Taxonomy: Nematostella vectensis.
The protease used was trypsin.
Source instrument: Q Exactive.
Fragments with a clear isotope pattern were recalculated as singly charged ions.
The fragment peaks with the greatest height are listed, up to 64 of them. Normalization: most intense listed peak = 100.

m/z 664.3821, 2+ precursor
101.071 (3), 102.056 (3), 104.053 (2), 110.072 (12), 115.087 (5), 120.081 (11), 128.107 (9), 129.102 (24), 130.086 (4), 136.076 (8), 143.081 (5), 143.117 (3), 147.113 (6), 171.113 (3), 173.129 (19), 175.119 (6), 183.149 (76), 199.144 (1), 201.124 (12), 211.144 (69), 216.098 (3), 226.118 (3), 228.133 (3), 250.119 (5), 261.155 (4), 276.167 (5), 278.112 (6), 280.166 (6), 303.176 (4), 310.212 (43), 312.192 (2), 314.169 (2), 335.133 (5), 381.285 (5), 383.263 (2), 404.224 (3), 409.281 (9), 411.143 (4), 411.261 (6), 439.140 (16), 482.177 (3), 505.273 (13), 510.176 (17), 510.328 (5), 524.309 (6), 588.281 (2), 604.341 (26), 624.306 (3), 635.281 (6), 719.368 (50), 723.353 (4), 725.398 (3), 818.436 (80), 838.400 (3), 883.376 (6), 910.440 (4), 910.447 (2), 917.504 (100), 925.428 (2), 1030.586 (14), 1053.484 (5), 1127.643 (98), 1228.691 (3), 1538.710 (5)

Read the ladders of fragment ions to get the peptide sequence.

The precursor has m/z 664.3821 and charge 2+, which gives a neutral mass of 1326.750 Da.

y series, C-terminal end first, starting from the mass of water plus a proton (19.018):
y1 175.119: +156.101 = R
y2 276.167: +101.048 = T
y3 404.224: +128.057 = Q
y4 505.273: +101.049 = T
y5 604.341: +99.068 = V
y6 719.368: +115.027 = D
y7 818.436: +99.068 = V
y8 917.504: +99.068 = V
y9 1030.586: +113.082 = L/I
y10 1127.643: +97.057 = P
y11 1228.691: +101.048 = T
Last y ion to MH+: 99.07 = V

Stepping through the b ions from the N-terminus, beginning from a proton (1.007):
b2 201.124: +200.117 = possibly L/I + S, or T + V
b4 411.261: +210.137 = possibly L/I + P
b5 510.328: +99.067 = V

The matched peptide is VTPIVVDVTQTR, calculated mass 1326.751 Da. These steps cannot tell L from I.

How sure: 99%
What each peak is: 175.12 (y1), 276.17 (y2), 404.22 (y3), 505.27 (y4), 604.34 (y5), 719.37 (y6), 818.44 (y7), 917.50 (y8), 1030.59 (y9), 1127.64 (y10), 1228.69 (y11), 201.12 (b2), 411.26 (b4), 510.33 (b5), 280.17 (b3-18), 173.13 (a2), 383.26 (a4), 183.15 (PI-28 internal), 199.14 (VV internal), 211.14 (PI internal), 310.21 (PIV internal), 312.19 (TPI internal), 314.17 (VVD internal), 409.28 (PIVV internal), 524.31 (PIVVD internal), 101.07 (imm. Q)